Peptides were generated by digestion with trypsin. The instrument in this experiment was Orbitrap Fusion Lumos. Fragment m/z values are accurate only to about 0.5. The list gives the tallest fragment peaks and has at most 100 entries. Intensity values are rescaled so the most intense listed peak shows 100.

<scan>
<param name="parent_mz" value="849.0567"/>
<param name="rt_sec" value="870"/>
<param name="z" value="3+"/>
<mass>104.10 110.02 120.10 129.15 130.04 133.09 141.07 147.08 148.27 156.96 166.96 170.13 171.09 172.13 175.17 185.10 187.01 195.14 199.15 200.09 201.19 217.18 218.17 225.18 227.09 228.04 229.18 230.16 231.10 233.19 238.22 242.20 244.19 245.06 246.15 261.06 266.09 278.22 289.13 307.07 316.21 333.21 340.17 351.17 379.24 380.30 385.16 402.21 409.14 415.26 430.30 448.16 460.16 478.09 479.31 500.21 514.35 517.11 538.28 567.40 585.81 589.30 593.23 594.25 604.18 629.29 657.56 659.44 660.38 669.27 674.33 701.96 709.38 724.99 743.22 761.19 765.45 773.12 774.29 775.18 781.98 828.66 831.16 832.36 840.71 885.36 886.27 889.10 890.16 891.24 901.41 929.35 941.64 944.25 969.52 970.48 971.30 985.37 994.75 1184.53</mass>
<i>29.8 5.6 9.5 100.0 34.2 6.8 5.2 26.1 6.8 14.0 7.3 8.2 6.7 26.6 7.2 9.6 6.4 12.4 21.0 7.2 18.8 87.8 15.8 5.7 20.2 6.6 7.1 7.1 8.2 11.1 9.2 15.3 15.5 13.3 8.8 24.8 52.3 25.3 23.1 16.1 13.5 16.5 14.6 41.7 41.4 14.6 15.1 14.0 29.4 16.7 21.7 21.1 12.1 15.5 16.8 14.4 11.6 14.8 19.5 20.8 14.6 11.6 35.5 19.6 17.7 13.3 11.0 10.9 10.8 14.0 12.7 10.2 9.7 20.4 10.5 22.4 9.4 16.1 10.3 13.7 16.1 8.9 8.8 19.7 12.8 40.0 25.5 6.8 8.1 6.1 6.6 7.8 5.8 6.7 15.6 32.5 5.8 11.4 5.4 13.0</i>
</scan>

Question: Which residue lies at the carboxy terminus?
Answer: Lysine (K).

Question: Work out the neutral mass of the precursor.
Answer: Take the m/z, subtract 1.00728, multiply what remains by 3, and you get 2544.148 Da.

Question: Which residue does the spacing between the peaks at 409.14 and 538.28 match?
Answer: The gap comes to 129.14. The residue that fits is glutamate (E), residue mass 129.04.

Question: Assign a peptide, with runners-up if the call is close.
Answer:
1. MLKDDATDKDLSDLVSEMEMMK (99%)

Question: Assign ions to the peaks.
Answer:
- y1, 147.08
- y2, 278.22
- y3, 409.14
- y4, 538.28
- y5, 669.27
- y7, 885.36
- y14++, 828.66
- b3++, 187.01
- b6, 674.33
- b7, 775.18
- b10++, 567.40
- b15++, 831.16
- y1-H2O, 129.15
- b2-H2O, 227.09
- a2, 217.18
- immonium M, 104.10
- y7 M+1, 886.27

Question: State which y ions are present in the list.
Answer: y1, y2, y3, y4, y5, y7 and y14.

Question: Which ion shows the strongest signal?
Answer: The ion y1-H2O accounts for m/z 129.15: the last residue (K), charge 1+ after loss of water.